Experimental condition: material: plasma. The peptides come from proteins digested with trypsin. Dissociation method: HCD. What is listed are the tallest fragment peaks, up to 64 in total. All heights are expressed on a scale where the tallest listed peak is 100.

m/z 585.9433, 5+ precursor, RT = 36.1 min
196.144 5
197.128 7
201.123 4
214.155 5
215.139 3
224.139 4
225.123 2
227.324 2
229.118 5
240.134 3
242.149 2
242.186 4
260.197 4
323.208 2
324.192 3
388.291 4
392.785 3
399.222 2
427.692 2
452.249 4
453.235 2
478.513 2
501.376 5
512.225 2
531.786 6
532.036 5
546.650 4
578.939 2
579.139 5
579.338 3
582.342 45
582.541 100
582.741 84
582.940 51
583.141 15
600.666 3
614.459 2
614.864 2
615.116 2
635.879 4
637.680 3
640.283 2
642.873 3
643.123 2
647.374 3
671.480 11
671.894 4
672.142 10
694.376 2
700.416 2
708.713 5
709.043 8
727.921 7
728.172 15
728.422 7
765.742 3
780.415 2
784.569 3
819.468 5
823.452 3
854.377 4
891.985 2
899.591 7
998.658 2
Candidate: QLVEIEKVVLHPNYHQVDIGLIKLK
Estimated probability: 0.90
Modifications: none
Elemental formula: C136H225N35O36
Precursor mass error: -1.7 ppm
Explained intensity: 76%
Bond coverage: 11 of 24
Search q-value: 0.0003
Measured neutral mass: 2924.680 Da
Annotated peaks:
  260.197 y2 +LK
  388.291 y3 +K
  501.376 y4 +I
  614.459 y5 +L
  671.480 y6 +G
  784.569 y7 +I
  392.785 y7++
  899.591 y8 +D
  998.658 y9 +V
  819.468 y14++
  546.650 y14+++
  242.149 b2 +QL
  600.666 b15+++
  242.186 y2-H2O
  224.139 b2-H2O
  225.123 b2-NH3
  323.208 b3-H2O
  324.192 b3-NH3
  452.249 b4-H2O
  453.235 b4-NH3
  694.376 b6-H2O
  823.452 b7-NH3
  635.879 b11-H2O++
  891.985 b15-NH3++
  214.155 a2
  582.342 precursor-H2O^5
  582.541 precursor-NH3^5
  201.123 int(VE-CO)
  229.118 int(VE)
  399.222 int(DIGL)
  512.225 int(HPNY)
  640.283 int(PNYHQ)
  582.741 precursor-NH3^5 iso1
  582.940 precursor-NH3^5 iso2
  583.141 precursor-NH3^5 iso3